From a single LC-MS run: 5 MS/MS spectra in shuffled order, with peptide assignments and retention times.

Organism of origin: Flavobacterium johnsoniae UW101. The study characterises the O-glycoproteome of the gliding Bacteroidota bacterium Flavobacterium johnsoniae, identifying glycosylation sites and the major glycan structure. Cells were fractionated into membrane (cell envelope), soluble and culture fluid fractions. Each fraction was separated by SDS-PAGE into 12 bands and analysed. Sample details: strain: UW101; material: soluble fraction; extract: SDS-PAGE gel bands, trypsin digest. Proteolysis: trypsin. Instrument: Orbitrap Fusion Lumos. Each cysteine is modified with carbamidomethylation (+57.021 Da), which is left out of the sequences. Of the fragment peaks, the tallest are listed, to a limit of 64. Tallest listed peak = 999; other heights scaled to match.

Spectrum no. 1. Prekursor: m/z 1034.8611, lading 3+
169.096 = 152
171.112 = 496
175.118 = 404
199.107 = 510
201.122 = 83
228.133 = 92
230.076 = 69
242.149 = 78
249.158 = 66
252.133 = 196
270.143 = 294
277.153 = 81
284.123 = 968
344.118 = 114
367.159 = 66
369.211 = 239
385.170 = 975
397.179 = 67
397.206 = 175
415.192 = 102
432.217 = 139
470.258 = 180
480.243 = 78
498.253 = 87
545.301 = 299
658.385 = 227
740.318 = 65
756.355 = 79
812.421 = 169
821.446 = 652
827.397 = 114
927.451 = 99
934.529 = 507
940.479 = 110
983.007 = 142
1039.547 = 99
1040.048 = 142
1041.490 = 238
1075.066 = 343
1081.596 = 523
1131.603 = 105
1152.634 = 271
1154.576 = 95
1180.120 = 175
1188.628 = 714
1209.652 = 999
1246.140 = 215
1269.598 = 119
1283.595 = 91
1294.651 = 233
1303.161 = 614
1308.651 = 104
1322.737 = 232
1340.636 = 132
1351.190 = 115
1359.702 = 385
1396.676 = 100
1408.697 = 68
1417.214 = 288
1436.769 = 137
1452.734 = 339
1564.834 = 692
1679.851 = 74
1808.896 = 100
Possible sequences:
1) TPADINDNIALREDGANLGAFLYLLQER (firm)
Interpreted peaks:
169.096 = 152 int. PA
171.112 = 496 a2
175.118 = 404 y1
199.107 = 510 b2
201.122 = 83 unassigned
228.133 = 92 int. IN
230.076 = 69 int. ND
242.149 = 78 a3
249.158 = 66 int. LY-CO
252.133 = 196 b3-H2O
270.143 = 294 b3
277.153 = 81 int. LY
284.123 = 968 int. PAD
344.118 = 114 int. NDN
367.159 = 66 b4-H2O
369.211 = 239 unassigned
385.170 = 975 b4
397.179 = 67 unassigned
397.206 = 175 int. PADI
415.192 = 102 y3-NH3
432.217 = 139 y3
470.258 = 180 a5
480.243 = 78 b5-H2O
498.253 = 87 b5
545.301 = 299 y4
658.385 = 227 y5
740.318 = 65 unassigned
756.355 = 79 unassigned
812.421 = 169 unassigned
821.446 = 652 y6
827.397 = 114 unassigned
927.451 = 99 unassigned
934.529 = 507 y7
940.479 = 110 unassigned
983.007 = 142 y17^2+
1039.547 = 99 y18^2+
1040.048 = 142 y18^2+ M+1
1041.490 = 238 unassigned
1075.066 = 343 y19^2+
1081.596 = 523 y8
1131.603 = 105 y20^2+
1152.634 = 271 y9
1154.576 = 95 unassigned
1180.120 = 175 y21-NH3^2+
1188.628 = 714 y21^2+
1209.652 = 999 y10
1246.140 = 215 y22^2+
1269.598 = 119 unassigned
1283.595 = 91 unassigned
1294.651 = 233 unassigned
1303.161 = 614 y23^2+
1308.651 = 104 unassigned
1322.737 = 232 y11
1340.636 = 132 unassigned
1351.190 = 115 y24-NH3^2+
1359.702 = 385 y24^2+
1396.676 = 100 unassigned
1408.697 = 68 y25-NH3^2+
1417.214 = 288 y25^2+
1436.769 = 137 y12
1452.734 = 339 y26^2+
1564.834 = 692 y14
1679.851 = 74 y15
1808.896 = 100 y16
RT (min): 47.6

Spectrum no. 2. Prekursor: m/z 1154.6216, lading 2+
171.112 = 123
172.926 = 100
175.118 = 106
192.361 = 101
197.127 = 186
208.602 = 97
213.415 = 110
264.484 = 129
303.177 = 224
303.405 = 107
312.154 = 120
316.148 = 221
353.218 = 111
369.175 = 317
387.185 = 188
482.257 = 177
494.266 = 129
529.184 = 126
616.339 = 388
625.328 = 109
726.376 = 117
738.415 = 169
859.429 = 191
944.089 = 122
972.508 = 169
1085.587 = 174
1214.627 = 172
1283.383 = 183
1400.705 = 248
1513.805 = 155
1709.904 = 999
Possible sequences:
1) AVISEVPVIWEILQDAIEQR (firm)
Interpreted peaks:
171.112 = 123 b2
172.926 = 100 unassigned
175.118 = 106 y1
192.361 = 101 unassigned
197.127 = 186 int. VP
208.602 = 97 unassigned
213.415 = 110 unassigned
264.484 = 129 unassigned
303.177 = 224 y2
303.405 = 107 unassigned
312.154 = 120 unassigned
316.148 = 221 int. SEV
353.218 = 111 b4-H2O
369.175 = 317 unassigned
387.185 = 188 unassigned
482.257 = 177 b5-H2O
494.266 = 129 unassigned
529.184 = 126 unassigned
616.339 = 388 y5
625.328 = 109 int. PVIWE
726.376 = 117 unassigned
738.415 = 169 int. PVIWEI
859.429 = 191 y7
944.089 = 122 unassigned
972.508 = 169 y8
1085.587 = 174 y9
1214.627 = 172 y10
1283.383 = 183 unassigned
1400.705 = 248 y11
1513.805 = 155 y12
1709.904 = 999 y14
RT (min): 56.7

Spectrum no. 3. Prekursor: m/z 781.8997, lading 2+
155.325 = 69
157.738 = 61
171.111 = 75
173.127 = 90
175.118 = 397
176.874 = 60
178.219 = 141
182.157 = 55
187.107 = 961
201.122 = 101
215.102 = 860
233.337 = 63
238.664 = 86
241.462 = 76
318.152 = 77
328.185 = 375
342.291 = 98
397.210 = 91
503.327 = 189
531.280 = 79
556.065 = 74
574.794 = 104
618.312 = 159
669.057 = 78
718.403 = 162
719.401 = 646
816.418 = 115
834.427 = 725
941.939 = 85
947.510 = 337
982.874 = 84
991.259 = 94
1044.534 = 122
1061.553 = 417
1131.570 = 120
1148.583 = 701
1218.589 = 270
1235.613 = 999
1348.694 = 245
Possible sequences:
1) DVLSSNLDSESLKR (firm)
Interpreted peaks:
155.325 = 69 unassigned
157.738 = 61 unassigned
171.111 = 75 unassigned
173.127 = 90 int. LS-CO
175.118 = 397 y1
176.874 = 60 unassigned
178.219 = 141 unassigned
182.157 = 55 unassigned
187.107 = 961 a2
201.122 = 101 int. LS
215.102 = 860 b2
233.337 = 63 unassigned
238.664 = 86 unassigned
241.462 = 76 unassigned
318.152 = 77 unassigned
328.185 = 375 b3
342.291 = 98 unassigned
397.210 = 91 b4-H2O
503.327 = 189 y4
531.280 = 79 y9^2+
556.065 = 74 unassigned
574.794 = 104 y10^2+
618.312 = 159 y11^2+
669.057 = 78 unassigned
718.403 = 162 unassigned
719.401 = 646 y6
816.418 = 115 y7-H2O
834.427 = 725 y7
941.939 = 85 unassigned
947.510 = 337 y8
982.874 = 84 unassigned
991.259 = 94 unassigned
1044.534 = 122 y9-NH3
1061.553 = 417 y9
1131.570 = 120 unassigned
1148.583 = 701 y10
1218.589 = 270 y11-NH3
1235.613 = 999 y11
1348.694 = 245 y12
RT (min): 29.2

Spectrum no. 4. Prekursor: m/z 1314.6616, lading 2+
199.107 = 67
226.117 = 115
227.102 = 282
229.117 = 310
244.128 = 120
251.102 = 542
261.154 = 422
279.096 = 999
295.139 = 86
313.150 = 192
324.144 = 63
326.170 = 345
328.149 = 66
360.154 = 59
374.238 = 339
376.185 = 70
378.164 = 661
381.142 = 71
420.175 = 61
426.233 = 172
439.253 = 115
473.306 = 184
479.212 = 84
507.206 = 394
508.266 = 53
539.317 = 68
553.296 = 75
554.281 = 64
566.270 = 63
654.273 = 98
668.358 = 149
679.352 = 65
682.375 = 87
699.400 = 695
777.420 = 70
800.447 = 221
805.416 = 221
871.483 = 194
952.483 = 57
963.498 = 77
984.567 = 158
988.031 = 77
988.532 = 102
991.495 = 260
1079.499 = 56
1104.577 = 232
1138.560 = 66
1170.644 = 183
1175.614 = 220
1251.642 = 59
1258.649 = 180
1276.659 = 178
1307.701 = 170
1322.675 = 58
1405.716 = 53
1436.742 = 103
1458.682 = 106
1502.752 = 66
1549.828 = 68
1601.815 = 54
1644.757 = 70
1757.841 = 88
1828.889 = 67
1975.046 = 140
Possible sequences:
1) DYVEFPSQLLEHWLATPEVLNK (firm)
Interpreted peaks:
199.107 = 67 int. TP
226.117 = 115 unassigned
227.102 = 282 int. PE
229.117 = 310 int. VE
244.128 = 120 y2-NH3
251.102 = 542 a2
261.154 = 422 y2
279.096 = 999 b2
295.139 = 86 int. PSQ-H2O
313.150 = 192 int. PSQ
324.144 = 63 int. HW
326.170 = 345 int. PEV
328.149 = 66 int. TPE
360.154 = 59 b3-H2O
374.238 = 339 y3
376.185 = 70 int. VEF
378.164 = 661 b3
381.142 = 71 unassigned
420.175 = 61 unassigned
426.233 = 172 int. PSQL
439.253 = 115 int. PEVL
473.306 = 184 y4
479.212 = 84 a4
507.206 = 394 b4
508.266 = 53 int. HWLA
539.317 = 68 int. PSQLL
553.296 = 75 int. PEVLN
554.281 = 64 unassigned
566.270 = 63 int. LEHW
654.273 = 98 b5
668.358 = 149 int. PSQLLE
679.352 = 65 unassigned
682.375 = 87 y6-NH3
699.400 = 695 y6
777.420 = 70 unassigned
800.447 = 221 y7
805.416 = 221 unassigned
871.483 = 194 y8
952.483 = 57 unassigned
963.498 = 77 unassigned
984.567 = 158 y9
988.031 = 77 y17^2+
988.532 = 102 y17^2+ M+1
991.495 = 260 unassigned
1079.499 = 56 b9
1104.577 = 232 unassigned
1138.560 = 66 unassigned
1170.644 = 183 y10
1175.614 = 220 y20^2+
1251.642 = 59 unassigned
1258.649 = 180 unassigned
1276.659 = 178 unassigned
1307.701 = 170 y11
1322.675 = 58 unassigned
1405.716 = 53 unassigned
1436.742 = 103 y12
1458.682 = 106 b12
1502.752 = 66 unassigned
1549.828 = 68 y13
1601.815 = 54 unassigned
1644.757 = 70 b13
1757.841 = 88 b14
1828.889 = 67 b15
1975.046 = 140 y17
RT (min): 50.0

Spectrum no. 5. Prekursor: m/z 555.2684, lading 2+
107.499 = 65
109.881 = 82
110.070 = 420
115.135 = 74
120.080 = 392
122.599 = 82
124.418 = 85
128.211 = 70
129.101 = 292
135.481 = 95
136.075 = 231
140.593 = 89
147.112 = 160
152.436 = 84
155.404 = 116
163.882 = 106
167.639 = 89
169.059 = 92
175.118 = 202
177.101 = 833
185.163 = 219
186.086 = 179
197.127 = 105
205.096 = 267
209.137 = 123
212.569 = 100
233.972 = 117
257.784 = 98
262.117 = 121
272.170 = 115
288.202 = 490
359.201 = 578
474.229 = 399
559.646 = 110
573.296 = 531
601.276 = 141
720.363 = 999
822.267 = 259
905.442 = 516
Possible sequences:
1) GFGQFVDSPR (firm)
Interpreted peaks:
107.499 = 65 unassigned
109.881 = 82 unassigned
110.070 = 420 unassigned
115.135 = 74 unassigned
120.080 = 392 F immonium
122.599 = 82 unassigned
124.418 = 85 unassigned
128.211 = 70 unassigned
129.101 = 292 unassigned
135.481 = 95 unassigned
136.075 = 231 unassigned
140.593 = 89 unassigned
147.112 = 160 unassigned
152.436 = 84 unassigned
155.404 = 116 unassigned
163.882 = 106 unassigned
167.639 = 89 unassigned
169.059 = 92 unassigned
175.118 = 202 y1
177.101 = 833 a2
185.163 = 219 unassigned
186.086 = 179 int. GQ
197.127 = 105 unassigned
205.096 = 267 b2
209.137 = 123 unassigned
212.569 = 100 unassigned
233.972 = 117 unassigned
257.784 = 98 unassigned
262.117 = 121 b3
272.170 = 115 y2
288.202 = 490 unassigned
359.201 = 578 y3
474.229 = 399 y4
559.646 = 110 unassigned
573.296 = 531 y5
601.276 = 141 unassigned
720.363 = 999 y6
822.267 = 259 unassigned
905.442 = 516 y8
RT (min): 30.5